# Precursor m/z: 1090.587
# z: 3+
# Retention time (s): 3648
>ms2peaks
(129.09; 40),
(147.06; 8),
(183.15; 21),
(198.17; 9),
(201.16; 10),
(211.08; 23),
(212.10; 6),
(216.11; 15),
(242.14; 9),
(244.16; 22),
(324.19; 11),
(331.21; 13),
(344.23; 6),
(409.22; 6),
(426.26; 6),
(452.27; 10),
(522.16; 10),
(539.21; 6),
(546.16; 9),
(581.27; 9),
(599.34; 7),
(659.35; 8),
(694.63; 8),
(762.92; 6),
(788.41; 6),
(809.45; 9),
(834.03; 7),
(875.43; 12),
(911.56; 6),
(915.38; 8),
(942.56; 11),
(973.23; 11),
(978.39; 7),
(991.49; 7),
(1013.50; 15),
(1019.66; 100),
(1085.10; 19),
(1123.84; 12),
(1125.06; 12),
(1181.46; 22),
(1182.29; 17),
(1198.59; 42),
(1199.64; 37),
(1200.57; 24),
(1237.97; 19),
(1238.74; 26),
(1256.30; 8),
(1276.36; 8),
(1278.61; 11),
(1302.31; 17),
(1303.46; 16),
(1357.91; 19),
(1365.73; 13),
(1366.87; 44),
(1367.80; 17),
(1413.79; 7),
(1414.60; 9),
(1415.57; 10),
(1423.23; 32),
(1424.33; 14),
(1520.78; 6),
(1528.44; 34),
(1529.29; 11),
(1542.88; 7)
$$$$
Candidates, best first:
- SKPIIQELDTSSSQTLQSKPLISEIQSSPK - confident
Modifications: none
Elemental formula: C141H241N37O51
Calculated monoisotopic mass: 3268.7402 Da
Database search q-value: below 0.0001
Neutral mass: 3268.739 Da
Annotated peaks: 1198.59 [y11+], 129.09 [y1-H2O+], 1199.64 [y11+ 13C], 1423.23 [y26++], 244.16 [y2+], 1237.97 [y23++], 1085.10 [b20++], 1302.31 [y24++], 216.11 [b2+], 331.21 [y3+], 875.43 [y8+], 1123.84 [y21++], 942.56 [y17++], 198.17 [b2-H2O+], 546.16 [y5+], 147.06 [y1+], 659.35 [y6+], 1413.79 [y13+], 409.22 [b4-NH3+], 539.21 [b5+], 426.26 [b4+], 788.41 [y7+]

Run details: Material from Xenopus laevis was analysed. Recorded for this sample: material: egg extract; extract: biotinylated H3.3 N-terminal tail peptide pull-down, streptavidin beads. The digesting enzyme was trypsin. Measured on Orbitrap Fusion (HCD). The fragment scans are low resolution (about ±0.5 m/z).